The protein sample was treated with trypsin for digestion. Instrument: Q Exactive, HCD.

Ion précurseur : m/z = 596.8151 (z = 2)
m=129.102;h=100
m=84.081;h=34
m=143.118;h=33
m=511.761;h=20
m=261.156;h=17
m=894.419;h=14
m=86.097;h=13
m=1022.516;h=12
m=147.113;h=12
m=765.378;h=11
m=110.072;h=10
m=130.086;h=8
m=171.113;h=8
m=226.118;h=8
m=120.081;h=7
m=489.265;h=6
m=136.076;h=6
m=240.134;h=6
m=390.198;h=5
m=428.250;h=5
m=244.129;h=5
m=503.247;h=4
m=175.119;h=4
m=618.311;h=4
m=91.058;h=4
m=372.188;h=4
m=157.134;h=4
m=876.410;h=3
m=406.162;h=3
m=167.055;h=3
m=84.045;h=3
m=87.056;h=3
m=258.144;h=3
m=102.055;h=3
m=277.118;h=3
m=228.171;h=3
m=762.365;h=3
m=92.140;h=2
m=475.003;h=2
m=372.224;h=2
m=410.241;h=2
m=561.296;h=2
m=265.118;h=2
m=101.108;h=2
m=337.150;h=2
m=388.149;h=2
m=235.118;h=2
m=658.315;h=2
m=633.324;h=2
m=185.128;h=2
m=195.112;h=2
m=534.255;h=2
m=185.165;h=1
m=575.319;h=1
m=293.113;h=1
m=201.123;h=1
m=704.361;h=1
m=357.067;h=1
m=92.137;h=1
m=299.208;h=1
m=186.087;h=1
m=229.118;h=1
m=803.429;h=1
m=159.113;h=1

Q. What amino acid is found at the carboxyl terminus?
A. That is lysine (K).

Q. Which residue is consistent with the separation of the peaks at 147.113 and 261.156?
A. The gap is 114.043, which matches asparagine (N), residue mass 114.043.

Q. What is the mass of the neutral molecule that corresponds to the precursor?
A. Neutral mass: 1191.616 Da; formula: (m/z − 1.00728) × 2.

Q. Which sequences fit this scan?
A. AVKEFEVENK, 0.99

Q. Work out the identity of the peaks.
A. y1-H2O (129.102); imm(K-NH3) (84.081); a2 (143.118); y8++ (511.761); y2 (261.156); y7 (894.419); y8 (1022.516); y1 (147.113); y6 (765.378); y1-NH3 (130.086); b2 (171.113); imm(F) (120.081); y4 (489.265); int(KE-H2O) (240.134); y3 (390.198); b4 (428.250); y2-NH3 (244.129); y8-NH3++ (503.247); y5 (618.311); y3-H2O (372.188); y7-H2O (876.410); int(EFE) (406.162); imm(E-H2O) (84.045); imm(N) (87.056); int(KE) (258.144); imm(E) (102.055); int(EF) (277.118); int(VK) (228.171); b4-H2O (410.241); y9++ (561.296); imm(K) (101.108); int(EFE-H2O) (388.149); int(KEFE) (534.255); b5 (575.319); int(EV-CO) (201.123); b6 (704.361); b3 (299.208); int(EV) (229.118); b7 (803.429)

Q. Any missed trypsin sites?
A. The peptide has 1, after K3.

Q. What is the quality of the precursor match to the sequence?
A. The calculated m/z equals 596.8141; accordingly, the error equals +1.8 ppm.